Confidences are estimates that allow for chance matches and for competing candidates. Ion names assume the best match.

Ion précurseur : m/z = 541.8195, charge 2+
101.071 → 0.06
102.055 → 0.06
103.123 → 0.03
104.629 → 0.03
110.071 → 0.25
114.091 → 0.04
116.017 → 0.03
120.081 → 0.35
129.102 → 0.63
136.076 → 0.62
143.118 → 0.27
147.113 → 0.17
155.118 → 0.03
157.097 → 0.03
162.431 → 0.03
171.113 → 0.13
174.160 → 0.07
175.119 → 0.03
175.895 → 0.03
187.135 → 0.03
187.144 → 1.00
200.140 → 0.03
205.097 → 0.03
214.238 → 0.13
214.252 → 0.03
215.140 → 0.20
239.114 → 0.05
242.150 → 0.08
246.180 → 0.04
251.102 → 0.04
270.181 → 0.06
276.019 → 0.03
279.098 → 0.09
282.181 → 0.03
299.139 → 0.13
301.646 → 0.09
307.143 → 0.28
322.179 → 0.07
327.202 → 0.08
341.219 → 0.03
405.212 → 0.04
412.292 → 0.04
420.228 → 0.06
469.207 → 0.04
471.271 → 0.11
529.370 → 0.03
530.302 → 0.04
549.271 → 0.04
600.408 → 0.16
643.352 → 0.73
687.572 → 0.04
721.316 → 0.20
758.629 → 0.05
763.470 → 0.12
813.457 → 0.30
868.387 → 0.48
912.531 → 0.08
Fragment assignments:
175.119,y_1 +R
530.302,y_5
643.352,y_6 +P[+15.9949]
322.179,y_6^2+
813.457,y_8 +GL
912.531,y_9 +V
171.113,b_2 +GI
270.181,b_3 +V
327.202,b_4 +G
143.118,a_2
101.071,imm Q
Sequences that fit:
1. GIVGLP[+15.9949]GLQGR (confidence 90%)
Mods: oxidation on P6
Intensity explained: 23%
Cleavages seen: 6 of 10
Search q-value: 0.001
Order taken from the database: G1-I2, G7-G10

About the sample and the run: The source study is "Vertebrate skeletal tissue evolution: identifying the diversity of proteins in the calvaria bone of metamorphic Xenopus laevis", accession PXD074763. Sample organism: Xenopus laevis. Sample conditions: material: calvaria bone (frontoparietal); time: stage NF60 (metamorphic tadpole). The digesting enzyme was trypsin. MS used: Q Exactive HF-X. These are deconvoluted peaks, so an ion of higher charge, the precursor included, can appear at its 1+ m/z.